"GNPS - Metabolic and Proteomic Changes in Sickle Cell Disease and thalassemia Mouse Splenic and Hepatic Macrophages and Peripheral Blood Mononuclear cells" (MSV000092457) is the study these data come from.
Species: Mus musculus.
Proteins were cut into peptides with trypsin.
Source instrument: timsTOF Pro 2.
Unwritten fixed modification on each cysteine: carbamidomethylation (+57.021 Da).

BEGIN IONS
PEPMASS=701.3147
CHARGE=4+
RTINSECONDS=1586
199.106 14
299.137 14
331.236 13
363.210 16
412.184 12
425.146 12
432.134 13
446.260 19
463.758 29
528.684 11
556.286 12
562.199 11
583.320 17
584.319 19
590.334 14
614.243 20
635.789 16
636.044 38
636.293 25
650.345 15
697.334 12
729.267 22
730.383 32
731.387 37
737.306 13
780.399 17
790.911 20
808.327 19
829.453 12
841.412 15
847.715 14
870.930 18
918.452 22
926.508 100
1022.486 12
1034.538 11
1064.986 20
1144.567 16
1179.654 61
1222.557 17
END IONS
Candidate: FDPEANSDDACTYHPGVPVFHDALK
Certainty: very likely
Runners-up: none
Modified residues: only the fixed ones; Elemental formula: C124H176N32O41S; Theoretical neutral mass: 2801.2391 Da; Precursor mass error: -3.4 ppm; Protein match: Cysteine and histidine-rich domain-containing protein 1 (Chordc1, Q9D1P4); Measured neutral mass: 2801.230 Da
Ion assignments: y3 = 331.24 | internal PEAN = 412.18 | internal CTY = 425.15 | internal NSDD = 432.13 | y4 = 446.26 | y8^2+ = 463.76 | y5 = 583.32 | y11^2+ = 590.33 | internal PEANSD = 614.24 | y23^4+ = 635.79 | y23^4+ iso1 = 636.04 | y23^4+ iso2 = 636.29 | y12-NH3^2+ = 650.35 | y6 = 730.38 | y13-H2O^2+ = 731.39 | y14^2+ = 790.91 | y7 = 829.45 | y15^2+ = 870.93 | y8 = 926.51 | y19^2+ = 1064.99 | y11 = 1179.65